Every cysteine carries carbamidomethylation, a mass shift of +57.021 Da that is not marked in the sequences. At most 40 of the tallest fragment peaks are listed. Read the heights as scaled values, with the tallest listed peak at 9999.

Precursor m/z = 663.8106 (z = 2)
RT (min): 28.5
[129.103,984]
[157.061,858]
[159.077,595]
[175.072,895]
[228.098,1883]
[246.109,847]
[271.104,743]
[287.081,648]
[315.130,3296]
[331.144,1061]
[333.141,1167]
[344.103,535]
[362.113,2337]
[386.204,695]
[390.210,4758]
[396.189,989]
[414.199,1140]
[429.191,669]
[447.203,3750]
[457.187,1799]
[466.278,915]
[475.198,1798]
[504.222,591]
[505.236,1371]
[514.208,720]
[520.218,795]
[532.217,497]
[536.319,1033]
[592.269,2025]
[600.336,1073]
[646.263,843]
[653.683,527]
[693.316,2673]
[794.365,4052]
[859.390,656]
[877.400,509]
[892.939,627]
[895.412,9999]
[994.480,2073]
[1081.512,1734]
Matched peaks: 157.061: b2-H2O, 159.077: int. SA, 175.072: b2, 228.098: b3-H2O, 246.109: b3, 315.130: b4-H2O, 333.141: b4, 390.210: y4, 414.199: b5-H2O, 505.236: y5, 592.269: y6, 693.316: y7, 794.365: y8, 877.400: y9-H2O, 895.412: y9, 994.480: y10, 1081.512: y11
Rank 1: SSASVTTTSN[+0.9840]ASGR (confident)
Mods: deamidation on N10
Formula: C50H87N17O25
Monoisotopic mass: 1325.6059 Da
Mass error: +0.6 ppm
Bonds covered: 9 of 13
Protein's organism: Homo sapiens

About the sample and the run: Species: Homo sapiens. Sample conditions: material: stimulated saliva; extract: LysC and trypsin digest; method: nano-LC C18 reversed phase, Q Exactive HF, top12 DDA HCD. MS/MS fragmentation: HCD.